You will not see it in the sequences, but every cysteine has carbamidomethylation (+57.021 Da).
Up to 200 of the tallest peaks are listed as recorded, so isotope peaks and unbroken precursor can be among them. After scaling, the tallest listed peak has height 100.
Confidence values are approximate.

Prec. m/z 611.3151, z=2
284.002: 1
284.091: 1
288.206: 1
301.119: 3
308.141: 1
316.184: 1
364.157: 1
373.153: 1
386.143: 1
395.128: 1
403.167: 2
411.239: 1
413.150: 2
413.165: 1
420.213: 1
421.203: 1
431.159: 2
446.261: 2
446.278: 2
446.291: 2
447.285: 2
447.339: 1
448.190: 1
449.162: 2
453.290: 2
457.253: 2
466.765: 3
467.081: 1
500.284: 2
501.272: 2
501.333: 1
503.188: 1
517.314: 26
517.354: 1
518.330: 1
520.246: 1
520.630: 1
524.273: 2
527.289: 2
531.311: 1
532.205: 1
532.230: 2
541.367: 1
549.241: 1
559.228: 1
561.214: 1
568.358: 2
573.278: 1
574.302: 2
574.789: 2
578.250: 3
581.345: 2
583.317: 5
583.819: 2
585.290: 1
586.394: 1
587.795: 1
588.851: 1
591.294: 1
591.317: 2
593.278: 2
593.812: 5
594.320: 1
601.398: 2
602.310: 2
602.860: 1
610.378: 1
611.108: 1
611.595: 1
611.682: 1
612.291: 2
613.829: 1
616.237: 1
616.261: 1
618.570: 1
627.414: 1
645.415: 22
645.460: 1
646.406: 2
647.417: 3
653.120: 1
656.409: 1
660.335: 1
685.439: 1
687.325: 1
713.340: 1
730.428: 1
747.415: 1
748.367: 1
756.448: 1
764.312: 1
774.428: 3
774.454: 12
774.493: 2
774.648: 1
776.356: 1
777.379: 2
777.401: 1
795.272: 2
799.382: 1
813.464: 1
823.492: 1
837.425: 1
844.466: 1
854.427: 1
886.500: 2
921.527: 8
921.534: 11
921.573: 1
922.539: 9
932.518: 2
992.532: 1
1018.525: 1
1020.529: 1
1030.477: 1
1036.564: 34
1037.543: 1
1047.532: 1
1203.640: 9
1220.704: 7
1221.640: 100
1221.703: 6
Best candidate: GQDFEKAGTLR
Probability correct: 0.99
PTMs: none
Molecular formula: C52H84N16O18
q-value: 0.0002
Protein's organism: Arabidopsis thaliana
Measured neutral mass: 1220.616 Da
Peak labels:
m/z 288.206: y2
m/z 446.278: y4
m/z 517.314: y5
m/z 645.415: y6
m/z 774.454: y7
m/z 921.527: y8
m/z 1036.564: y9
m/z 301.119: b3
m/z 448.190: b4
m/z 776.356: b7
m/z 1047.532: b10
m/z 524.273: b10²⁺
m/z 500.284: y5-NH3
m/z 627.414: y6-H2O
m/z 756.448: y7-H2O
m/z 1018.525: y9-H2O
m/z 574.302: y10-NH3²⁺
m/z 284.091: b3-NH3
m/z 431.159: b4-NH3
m/z 559.228: b5-H2O
m/z 687.325: b6-H2O
m/z 1030.477: b10-NH3
m/z 748.367: a7
m/z 602.310: precursor-H2O²⁺
m/z 1221.640: precursor
m/z 520.246: internal DFEK

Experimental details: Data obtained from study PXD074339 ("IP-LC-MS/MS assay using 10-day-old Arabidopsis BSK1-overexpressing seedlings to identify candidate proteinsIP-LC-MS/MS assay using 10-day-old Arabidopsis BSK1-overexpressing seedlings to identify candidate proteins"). The sample was taken from Arabidopsis thaliana. The study seeks proteins that interact with the kinase BSK1 in Arabidopsis. Conditions of this sample: material: seedlings; time: 10 days; extract: anti-GFP immunoprecipitation. Proteins were proteolysed with trypsin. Acquisition details: instrument timsTOF Pro, fragmentation CID.